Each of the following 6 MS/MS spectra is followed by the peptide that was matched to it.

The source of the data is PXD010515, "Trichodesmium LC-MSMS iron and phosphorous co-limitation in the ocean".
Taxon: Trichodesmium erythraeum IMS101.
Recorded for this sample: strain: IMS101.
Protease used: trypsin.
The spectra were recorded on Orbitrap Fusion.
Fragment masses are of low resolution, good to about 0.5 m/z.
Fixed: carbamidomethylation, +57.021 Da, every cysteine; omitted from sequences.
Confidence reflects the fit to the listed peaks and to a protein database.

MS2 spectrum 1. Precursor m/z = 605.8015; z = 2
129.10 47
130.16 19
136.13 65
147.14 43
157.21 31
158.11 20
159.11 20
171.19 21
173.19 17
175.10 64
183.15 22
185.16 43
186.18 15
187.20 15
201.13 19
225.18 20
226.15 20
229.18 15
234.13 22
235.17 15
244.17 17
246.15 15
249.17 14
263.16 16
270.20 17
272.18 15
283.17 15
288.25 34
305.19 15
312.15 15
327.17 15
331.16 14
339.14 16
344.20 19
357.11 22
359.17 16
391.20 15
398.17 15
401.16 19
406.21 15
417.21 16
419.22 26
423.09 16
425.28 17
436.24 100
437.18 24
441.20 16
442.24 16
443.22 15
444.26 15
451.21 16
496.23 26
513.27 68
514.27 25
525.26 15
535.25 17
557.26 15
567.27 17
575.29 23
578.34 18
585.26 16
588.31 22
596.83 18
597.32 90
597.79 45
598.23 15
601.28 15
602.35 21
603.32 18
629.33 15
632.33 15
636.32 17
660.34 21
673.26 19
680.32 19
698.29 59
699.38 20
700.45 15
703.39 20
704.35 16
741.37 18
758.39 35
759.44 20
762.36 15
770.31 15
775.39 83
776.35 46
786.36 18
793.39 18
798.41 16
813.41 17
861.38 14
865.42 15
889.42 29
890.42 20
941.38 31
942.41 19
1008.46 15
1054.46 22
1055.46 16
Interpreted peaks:
ion	m/z
y1 +R	175.10
y3 +NF	436.24
y5 +FD	698.29
y6 +D	813.41
y8 +GA	941.38
y9 +L	1054.46
b2 +RL	270.20
b3 +G	327.17
b4 +A	398.17
b5 +D	513.27
b6 +F	660.34
b7 +D	775.39
b8 +N	889.42
y2-NH3	305.19
y3-NH3	419.22
y5-H2O	680.32
b5-NH3	496.23
b7-NH3	758.39
a1	129.10
precursor-H2O^2	596.83
y3+i	437.18
b5+i	514.27
y5+i	699.38
b7-NH3+i	759.44
b7+i	776.35
b8+i	890.42
y8+i	942.41
y9+i	1055.46
Ranked matches:
1. RLGADFDNFR (prob. 0.99)

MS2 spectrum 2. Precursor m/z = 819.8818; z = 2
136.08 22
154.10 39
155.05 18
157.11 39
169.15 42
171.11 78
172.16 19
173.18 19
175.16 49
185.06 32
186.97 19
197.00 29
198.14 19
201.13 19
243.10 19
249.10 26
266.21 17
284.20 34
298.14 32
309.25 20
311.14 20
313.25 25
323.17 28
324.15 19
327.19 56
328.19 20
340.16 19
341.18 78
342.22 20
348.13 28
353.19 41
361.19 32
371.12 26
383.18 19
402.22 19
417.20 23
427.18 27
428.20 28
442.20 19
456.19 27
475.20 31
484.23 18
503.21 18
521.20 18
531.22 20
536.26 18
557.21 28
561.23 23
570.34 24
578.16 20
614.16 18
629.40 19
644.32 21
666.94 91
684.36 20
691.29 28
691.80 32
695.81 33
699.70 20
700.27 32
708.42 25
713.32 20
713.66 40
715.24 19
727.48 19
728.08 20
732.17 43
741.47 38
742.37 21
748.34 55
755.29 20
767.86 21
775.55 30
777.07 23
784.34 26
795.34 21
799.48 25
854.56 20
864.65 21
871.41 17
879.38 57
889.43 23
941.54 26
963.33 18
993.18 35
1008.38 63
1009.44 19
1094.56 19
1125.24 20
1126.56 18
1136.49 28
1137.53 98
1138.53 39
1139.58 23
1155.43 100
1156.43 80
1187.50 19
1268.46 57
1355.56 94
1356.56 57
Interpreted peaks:
ion	m/z
y1 +R	175.16
y2 +W	361.19
y5 +SNE	691.29
y6 +G	748.34
y7 +M	879.38
y8 +E	1008.38
y9 +F	1155.43
y10 +L	1268.46
y11 +S	1355.56
b2 +SP	185.06
b3 +V	284.20
b4 +S	371.12
b5 +L	484.23
b3-H2O	266.21
b4-H2O	353.19
a2	157.11
a5	456.19
y8+i	1009.44
y9+i	1156.43
y11+i	1356.56
Ranked matches:
1. SPVSLFEMGSNEWR (prob. 0.99)

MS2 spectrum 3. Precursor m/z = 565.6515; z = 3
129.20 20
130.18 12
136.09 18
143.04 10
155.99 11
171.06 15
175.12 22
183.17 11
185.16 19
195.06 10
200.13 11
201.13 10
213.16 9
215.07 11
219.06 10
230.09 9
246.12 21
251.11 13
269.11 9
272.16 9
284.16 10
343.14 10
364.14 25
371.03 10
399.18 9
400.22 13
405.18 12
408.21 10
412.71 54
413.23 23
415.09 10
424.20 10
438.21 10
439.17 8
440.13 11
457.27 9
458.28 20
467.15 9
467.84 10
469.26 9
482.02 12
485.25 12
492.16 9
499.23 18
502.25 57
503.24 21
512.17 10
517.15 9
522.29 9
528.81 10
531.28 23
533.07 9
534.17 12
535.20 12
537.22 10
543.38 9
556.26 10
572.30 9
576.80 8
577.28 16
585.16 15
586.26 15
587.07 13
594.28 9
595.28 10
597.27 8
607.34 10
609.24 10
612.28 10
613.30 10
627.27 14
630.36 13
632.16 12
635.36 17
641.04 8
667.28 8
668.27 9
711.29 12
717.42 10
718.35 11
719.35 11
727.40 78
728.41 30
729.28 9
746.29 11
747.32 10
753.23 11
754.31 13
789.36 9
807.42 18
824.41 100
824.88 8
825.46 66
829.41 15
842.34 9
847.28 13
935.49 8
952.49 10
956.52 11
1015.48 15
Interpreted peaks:
ion	m/z
y1 +R	175.12
y4 +NLE	531.28
y5 +V	630.36
y6 +P	727.40
y7 +P	824.41
y7^2	412.71
y8 +Q	952.49
b2 +VL	213.16
a2	185.16
y6+i	728.41
Ranked matches:
1. VLGTISTAQPPVNLER (prob. 0.99)

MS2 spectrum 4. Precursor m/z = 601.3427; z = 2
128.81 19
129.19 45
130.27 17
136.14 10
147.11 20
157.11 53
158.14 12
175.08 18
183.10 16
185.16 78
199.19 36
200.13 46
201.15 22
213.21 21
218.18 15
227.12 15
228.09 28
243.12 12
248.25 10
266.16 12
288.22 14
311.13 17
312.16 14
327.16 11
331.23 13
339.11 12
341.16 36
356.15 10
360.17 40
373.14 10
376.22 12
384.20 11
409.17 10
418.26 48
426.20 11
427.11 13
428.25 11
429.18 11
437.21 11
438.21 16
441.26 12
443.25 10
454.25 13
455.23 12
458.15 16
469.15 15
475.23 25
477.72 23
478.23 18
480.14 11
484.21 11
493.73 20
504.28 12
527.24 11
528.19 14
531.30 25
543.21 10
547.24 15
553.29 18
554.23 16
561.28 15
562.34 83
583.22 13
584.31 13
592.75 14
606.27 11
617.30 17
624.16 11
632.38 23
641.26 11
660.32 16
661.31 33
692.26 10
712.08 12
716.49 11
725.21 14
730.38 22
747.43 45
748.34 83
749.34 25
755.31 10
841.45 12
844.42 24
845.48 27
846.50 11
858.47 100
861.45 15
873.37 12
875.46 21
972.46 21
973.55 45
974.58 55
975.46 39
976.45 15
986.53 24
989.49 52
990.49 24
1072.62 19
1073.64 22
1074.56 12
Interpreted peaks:
ion	m/z
y1 +K	147.11
y2 +A	218.18
y3 +I	331.23
y4 +S	418.26
y5 +I	531.30
y6 +T	632.38
y7 +D	747.43
y8 +Q	875.46
y9 +N	989.49
b2 +VL	213.21
b3 +N	327.16
y1-H2O	129.19
y2-H2O	200.13
b4-H2O	437.21
b5-NH3	553.29
a2	185.16
b4-NH3 or y8^2	438.21
y9+i	990.49
Ranked matches:
1. VLNQDTISIAK (prob. 0.99)

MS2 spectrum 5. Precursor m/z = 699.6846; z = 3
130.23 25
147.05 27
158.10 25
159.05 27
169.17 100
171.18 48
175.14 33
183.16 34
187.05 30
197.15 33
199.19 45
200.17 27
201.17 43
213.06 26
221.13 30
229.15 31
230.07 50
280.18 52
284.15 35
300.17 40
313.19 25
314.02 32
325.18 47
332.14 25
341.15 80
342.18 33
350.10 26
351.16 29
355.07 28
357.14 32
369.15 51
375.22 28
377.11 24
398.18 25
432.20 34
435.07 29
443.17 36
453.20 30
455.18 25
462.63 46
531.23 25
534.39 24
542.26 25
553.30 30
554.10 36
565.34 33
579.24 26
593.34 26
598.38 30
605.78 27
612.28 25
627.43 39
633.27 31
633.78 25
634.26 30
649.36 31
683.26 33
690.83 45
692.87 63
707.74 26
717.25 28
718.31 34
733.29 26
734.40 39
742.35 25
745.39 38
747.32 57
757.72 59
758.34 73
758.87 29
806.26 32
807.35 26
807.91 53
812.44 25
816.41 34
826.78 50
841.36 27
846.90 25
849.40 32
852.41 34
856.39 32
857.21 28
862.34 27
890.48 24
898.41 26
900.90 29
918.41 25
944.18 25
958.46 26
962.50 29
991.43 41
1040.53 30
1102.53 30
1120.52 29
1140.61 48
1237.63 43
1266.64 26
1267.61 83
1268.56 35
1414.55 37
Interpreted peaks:
ion	m/z
y1 +K	147.05
y3 +LD	375.22
y5 +EE	633.27
y8 +ETK	991.43
y10 +FQ	1266.64
y10^2	633.78
y11^2 +F	707.74
y12^2 +T	758.34
y14^2 +PV	856.39
b2 +EG	187.05
b3 +L	300.17
b10^2	554.10
b13^2 +ETK	733.29
b16^2 +EEL	918.41
y15-H2O^2	890.48
a2	159.05
y7 or b15^2	862.34
Ranked matches:
1. EGLSPVTFFQETKEELDK (prob. 0.99)

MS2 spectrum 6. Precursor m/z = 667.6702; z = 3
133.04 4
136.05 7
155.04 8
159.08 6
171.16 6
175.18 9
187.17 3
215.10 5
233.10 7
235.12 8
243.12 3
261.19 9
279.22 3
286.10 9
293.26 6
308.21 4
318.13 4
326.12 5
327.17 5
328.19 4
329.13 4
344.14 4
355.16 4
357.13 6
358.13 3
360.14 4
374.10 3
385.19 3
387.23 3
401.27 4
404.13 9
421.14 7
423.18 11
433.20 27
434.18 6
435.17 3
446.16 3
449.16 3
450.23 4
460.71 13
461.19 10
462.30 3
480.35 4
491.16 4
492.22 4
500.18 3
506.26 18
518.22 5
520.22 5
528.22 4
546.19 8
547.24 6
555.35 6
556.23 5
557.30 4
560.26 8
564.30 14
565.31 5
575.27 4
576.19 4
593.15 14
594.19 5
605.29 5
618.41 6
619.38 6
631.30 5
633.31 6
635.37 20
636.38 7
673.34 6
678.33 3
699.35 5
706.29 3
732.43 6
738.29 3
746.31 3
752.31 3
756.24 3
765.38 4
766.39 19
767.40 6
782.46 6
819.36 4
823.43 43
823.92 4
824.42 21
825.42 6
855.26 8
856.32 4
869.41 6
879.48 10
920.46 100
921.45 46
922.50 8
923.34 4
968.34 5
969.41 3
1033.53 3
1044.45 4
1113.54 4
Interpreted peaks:
ion	m/z
y1 +R	175.18
y3 +LI	401.27
y4 +Y	564.30
y5 +A	635.37
y6 +M	766.39
y7 +G	823.43
y8 +P	920.46
y8^2	460.71
y9 +L	1033.53
y11^2 +DL	631.30
b3 +VYC	423.18
b4 +P	520.22
b7 +YGD	855.26
b8 +L	968.34
a2	235.12
imm. Y	136.05
y4+i	565.31
y5+i	636.38
y6+i	767.40
b7+i	856.32
y8+i	921.45
b8+i	969.41
Ranked matches:
1. VYCPYGDLLPGMAYLIR (prob. 0.99)